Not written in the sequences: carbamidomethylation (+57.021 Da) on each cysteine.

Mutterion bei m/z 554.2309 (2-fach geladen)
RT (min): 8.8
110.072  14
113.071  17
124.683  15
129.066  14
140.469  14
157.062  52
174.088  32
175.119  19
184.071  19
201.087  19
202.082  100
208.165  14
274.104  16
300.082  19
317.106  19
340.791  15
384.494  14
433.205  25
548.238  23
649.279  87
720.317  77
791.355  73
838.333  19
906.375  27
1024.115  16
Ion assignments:
| m/z | ion |
|---|---|
| 175.119 | y1 |
| 433.205 | y3 |
| 548.238 | y4 |
| 649.279 | y5 |
| 720.317 | y6 |
| 791.355 | y7 |
| 906.375 | y8 |
| 202.082 | b2 |
| 317.106 | b3 |
| 184.071 | b2-H2O |
| 300.082 | b3-NH3 |
| 174.088 | a2 |
| 274.104 | int(SDA) |
Leading candidate: NSDAATDEER (high, 99%)
Mods: none
Calculated monoisotopic mass: 1106.4476 Da
Error: -0.3 ppm
Explained intensity: 71%
Backbone bonds with an ion: 7 of 9

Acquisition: The sample originates from Oryza sativa. The sample: material: etiolated seedlings; treatment: ethylene; dose: 10 μL/L; time: 8 h ethylene, 2-day-old seedlings; extract: GFP-Trap immunoprecipitation. Enzyme: trypsin. Spectra from Q Exactive.